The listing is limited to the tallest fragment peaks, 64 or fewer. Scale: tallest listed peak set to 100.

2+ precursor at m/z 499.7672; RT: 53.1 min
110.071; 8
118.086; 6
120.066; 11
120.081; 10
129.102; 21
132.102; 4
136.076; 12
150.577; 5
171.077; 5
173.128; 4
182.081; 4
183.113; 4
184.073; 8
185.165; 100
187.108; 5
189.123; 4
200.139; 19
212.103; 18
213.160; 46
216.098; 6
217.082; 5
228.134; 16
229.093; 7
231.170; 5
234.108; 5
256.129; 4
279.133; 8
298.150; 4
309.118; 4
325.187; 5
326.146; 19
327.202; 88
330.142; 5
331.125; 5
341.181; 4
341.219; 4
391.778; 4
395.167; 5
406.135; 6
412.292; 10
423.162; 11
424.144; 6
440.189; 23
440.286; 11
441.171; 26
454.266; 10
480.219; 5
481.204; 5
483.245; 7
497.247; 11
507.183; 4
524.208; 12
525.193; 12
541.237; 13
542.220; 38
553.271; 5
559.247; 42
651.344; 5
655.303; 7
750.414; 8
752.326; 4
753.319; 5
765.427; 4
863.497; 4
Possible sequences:
#1 VINLPNNNT 99%
Mods: none
Molecular formula: C42H71N13O15
Intensity explained: 64%
Backbone bonds with an ion: 5 of 8
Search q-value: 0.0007
Protein: Carbamoyl-phosphate synthase [ammonia], mitochondrial (CPS1, P31327)
Location: 1435-1443
Organism: Homo sapiens
Measured neutral mass: 997.520 Da
Marked peaks: 120.066: y1, 185.165: a2, 200.139: int(IN-CO), 212.103: int(PN), 213.160: b2, 216.098: y2-H2O, 217.082: y2-NH3, 228.134: int(IN), 229.093: int(NN), 234.108: y2, 325.187: int(NLP), 326.146: int(PNN), 327.202: b3, 330.142: y3-H2O, 331.125: y3-NH3, 341.219: int(INL), 412.292: a4, 440.189: int(PNNN), 440.286: b4, 541.237: y5-H2O, 542.220: y5-NH3, 559.247: y5, 655.303: y6-NH3, 765.427: b7

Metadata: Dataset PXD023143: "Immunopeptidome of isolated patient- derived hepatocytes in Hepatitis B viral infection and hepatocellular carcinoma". This one is from Homo sapiens. Recorded for this sample: extract: HLA-I bound peptides (immunoprecipitation). These peptides were analyzed without prior protease digestion. Recorded with HCD fragmentation (instrument: Orbitrap Fusion Lumos).